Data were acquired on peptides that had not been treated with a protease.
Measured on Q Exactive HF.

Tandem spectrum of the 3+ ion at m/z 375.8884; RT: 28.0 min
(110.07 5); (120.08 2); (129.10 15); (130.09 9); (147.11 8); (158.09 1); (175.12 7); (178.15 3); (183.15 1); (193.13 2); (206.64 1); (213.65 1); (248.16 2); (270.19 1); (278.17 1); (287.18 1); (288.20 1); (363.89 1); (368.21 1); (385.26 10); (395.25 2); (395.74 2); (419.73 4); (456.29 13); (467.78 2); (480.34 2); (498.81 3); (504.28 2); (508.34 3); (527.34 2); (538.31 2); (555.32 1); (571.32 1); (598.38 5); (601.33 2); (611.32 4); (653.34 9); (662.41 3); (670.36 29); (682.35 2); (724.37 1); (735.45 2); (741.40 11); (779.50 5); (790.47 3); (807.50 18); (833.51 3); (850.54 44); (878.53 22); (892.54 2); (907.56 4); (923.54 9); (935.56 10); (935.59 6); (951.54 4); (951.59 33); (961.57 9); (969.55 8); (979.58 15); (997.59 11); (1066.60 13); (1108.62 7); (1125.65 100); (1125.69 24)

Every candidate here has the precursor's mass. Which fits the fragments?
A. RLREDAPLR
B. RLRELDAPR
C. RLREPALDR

Answer: A (RLREDAPLR).

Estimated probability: 99%
Identified fragments:
parent: 1125.65
b5: 670.36
y4: 456.29
b6: 741.40
y3: 385.26
b5-NH3: 653.34
a8: 923.54
y8: 969.55
y1: 175.12
b8: 951.54
b7++: 419.73
y6-H2O: 682.35
y3++: 193.13
b4-NH3: 538.31
b2: 270.19
y2: 288.20
b4++: 278.17
y5: 571.32
b3++: 213.65
y1-NH3: 158.09
b6-NH3: 724.37